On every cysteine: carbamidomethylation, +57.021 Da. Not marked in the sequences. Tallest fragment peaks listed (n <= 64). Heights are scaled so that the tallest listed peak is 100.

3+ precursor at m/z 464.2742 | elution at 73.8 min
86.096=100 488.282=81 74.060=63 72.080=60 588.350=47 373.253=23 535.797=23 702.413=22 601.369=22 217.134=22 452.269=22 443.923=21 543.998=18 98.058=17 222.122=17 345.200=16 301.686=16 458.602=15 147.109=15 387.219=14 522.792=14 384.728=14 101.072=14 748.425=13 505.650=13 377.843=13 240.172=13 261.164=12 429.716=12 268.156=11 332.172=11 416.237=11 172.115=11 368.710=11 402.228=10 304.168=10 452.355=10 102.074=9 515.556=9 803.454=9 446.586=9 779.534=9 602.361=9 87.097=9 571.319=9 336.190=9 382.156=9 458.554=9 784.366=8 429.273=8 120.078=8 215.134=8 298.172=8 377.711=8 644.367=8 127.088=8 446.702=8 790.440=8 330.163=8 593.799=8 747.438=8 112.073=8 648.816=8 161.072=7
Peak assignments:
- y3, 373.253
- y4, 488.282
- y5, 601.369
- y6, 702.413
- y7, 803.454
- y7^2, 402.228
- b5, 588.350
- b6^2, 345.200
- b7, 790.440
- b8^2, 452.269
- b5-NH3, 571.319
- b6-H2O^2, 336.190
- b7-NH3^2, 387.219
- precursor-NH3^3, 458.602
- int. TLD, 330.163
- imm(V), 72.080
- imm(T), 74.060
- imm(L/I), 86.096
- imm(F), 120.078
First choice: K[+43.0058]LFGVTTLDVVR
Confidence in the match: 30%
Competing matches: [+43.0058]-KLFGVTTLDVVR [5%]
Positional isomers that this scan does not fully resolve.

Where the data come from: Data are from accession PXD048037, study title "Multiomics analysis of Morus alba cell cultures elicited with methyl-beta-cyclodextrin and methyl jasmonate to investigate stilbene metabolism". Taxonomy: Morus alba. The sample: material: suspension culture cells; extract: total protein, phenol extraction, tryptic digest. The sample was digested using trypsin. Spectra were recorded on 6550 iFunnel Q-TOF LC/MS using CID fragmentation.